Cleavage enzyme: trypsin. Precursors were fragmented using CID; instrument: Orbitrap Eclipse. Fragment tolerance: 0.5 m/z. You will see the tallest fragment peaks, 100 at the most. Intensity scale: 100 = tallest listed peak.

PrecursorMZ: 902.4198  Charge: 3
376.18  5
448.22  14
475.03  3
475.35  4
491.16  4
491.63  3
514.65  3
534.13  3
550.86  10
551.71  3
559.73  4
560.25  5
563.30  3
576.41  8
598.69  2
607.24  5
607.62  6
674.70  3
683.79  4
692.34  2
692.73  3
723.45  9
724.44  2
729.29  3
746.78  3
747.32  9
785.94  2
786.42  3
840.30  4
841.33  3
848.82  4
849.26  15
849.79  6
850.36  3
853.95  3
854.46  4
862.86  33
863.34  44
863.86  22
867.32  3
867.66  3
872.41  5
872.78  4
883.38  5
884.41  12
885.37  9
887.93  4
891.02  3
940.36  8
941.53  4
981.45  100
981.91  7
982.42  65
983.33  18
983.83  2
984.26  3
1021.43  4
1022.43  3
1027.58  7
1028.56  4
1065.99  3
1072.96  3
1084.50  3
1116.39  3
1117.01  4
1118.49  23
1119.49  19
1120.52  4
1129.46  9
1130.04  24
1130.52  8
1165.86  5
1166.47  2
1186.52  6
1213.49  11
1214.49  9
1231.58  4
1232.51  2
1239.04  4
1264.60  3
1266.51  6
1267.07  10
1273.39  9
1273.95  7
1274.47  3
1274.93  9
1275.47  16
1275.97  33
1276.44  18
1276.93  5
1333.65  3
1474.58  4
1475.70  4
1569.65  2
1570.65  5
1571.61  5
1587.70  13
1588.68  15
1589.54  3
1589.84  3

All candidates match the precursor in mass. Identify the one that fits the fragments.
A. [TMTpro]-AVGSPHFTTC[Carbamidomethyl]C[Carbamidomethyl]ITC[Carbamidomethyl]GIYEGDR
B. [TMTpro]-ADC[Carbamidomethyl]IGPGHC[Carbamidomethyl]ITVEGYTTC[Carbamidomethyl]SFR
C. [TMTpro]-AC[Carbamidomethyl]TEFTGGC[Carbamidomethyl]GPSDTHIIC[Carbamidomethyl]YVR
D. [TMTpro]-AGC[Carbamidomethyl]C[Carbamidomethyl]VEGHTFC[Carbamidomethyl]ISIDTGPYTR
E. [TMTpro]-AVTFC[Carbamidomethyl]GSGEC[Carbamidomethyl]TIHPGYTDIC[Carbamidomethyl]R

E; [TMTpro]-AVTFC[Carbamidomethyl]GSGEC[Carbamidomethyl]TIHPGYTDIC[Carbamidomethyl]R.

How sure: 99%
Interpreted peaks: {"y3": 448.22, "y4": 563.30, "y7": 884.41, "y8": 981.45, "y9": 1118.49, "y10": 1231.58, "y12++": 747.32, "b1": 376.18, "b2": 475.35, "b3": 576.41, "b4": 723.45, "b7": 1027.58, "b8": 1084.50, "b9": 1213.49, "b12": 1587.70, "b13++": 863.34, "b16++": 1021.43, "b18++": 1129.46, "y7-NH3": 867.32, "b4 M+1": 724.44, "b7 M+1": 1028.56, "y9 M+1": 1119.49, "b9 M+1": 1214.49, "y10 M+1": 1232.51, "b12 M+1": 1588.68}